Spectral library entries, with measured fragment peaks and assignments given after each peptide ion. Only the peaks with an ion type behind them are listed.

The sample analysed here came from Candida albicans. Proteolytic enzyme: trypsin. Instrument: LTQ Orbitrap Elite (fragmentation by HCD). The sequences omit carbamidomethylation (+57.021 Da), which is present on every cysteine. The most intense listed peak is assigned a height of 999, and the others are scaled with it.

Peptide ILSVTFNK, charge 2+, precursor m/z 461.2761
120.082 [999] imm F / 129.103 [888] y1-H2O / 130.087 [322] y1-NH3 / 147.114 [562] y1 /
199.182 [958] a2 / 227.176 [235] b2 / 244.130 [171] y2-NH3 / 261.157 [452] y2 /
270.146 [157] int SVT-H2O / 288.157 [177] int SVT / 408.227 [212] y3 / 509.275 [297] y4 /
608.345 [80] y5 / 695.376 [552] y6 / 808.462 [163] y7
Posterior probability: 0.99

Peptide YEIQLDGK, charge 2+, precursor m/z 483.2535
101.072 [87] imm Q / 102.056 [53] imm E / 129.103 [234] y1-H2O / 130.087 [96] y1-NH3 /
136.076 [999] imm Y / 147.113 [187] y1 / 186.124 [34] y2-H2O / 187.109 [37] y2-NH3 /
204.135 [191] y2 / 265.119 [340] a2 / 293.114 [169] b2 / 319.163 [130] y3 /
357.178 [34] int QLD / 432.248 [120] y4 / 542.298 [36] y5-H2O / 543.279 [77] y5-NH3 /
560.309 [58] y5 / 673.392 [139] y6 / 802.435 [55] y7
Posterior probability: 0.99

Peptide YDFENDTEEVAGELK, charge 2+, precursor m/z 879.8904
102.056 [81] imm E / 120.082 [999] imm F / 129.103 [511] y1-H2O / 130.087 [102] y1-NH3 /
136.077 [594] imm Y / 147.114 [206] y1 / 235.108 [136] int DF-CO / 249.125 [159] int FE-CO /
251.104 [182] a2 / 258.111 [60] int AGE / 260.199 [213] y2 / 263.104 [85] int DF /
277.120 [177] int FE / 279.099 [536] b2 / 426.168 [116] b3 / 446.264 [215] y4 /
517.302 [332] y5 / 616.372 [150] y6 / 745.417 [125] y7 / 874.454 [115] y8 /
975.508 [170] y9 / 1090.534 [169] y10 / 1204.578 [252] y11 / 1333.617 [111] y12
Posterior probability: 0.99

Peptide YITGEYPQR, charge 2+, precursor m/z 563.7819
101.072 [21] imm Q / 102.056 [21] imm E / 112.088 [17] imm R-NH3 / 131.082 [19] int TG-CO /
136.076 [999] imm Y / 158.093 [26] y1-NH3 / 159.077 [54] int TG / 175.120 [169] y1 /
187.145 [21] int IT-CO / 215.140 [27] int IT / 226.120 [46] int PQ / 249.161 [677] a2 /
277.155 [110] b2 / 288.120 [51] int TGE / 383.206 [135] y3-NH3 / 400.232 [113] y3 /
546.264 [36] b5-H2O / 692.340 [41] y5 / 749.362 [172] y6 / 806.383 [32] b7-H2O /
832.400 [18] y7-H2O / 833.390 [20] y7-NH3 / 850.409 [679] y7 / 963.490 [40] y8
Posterior probability: 0.99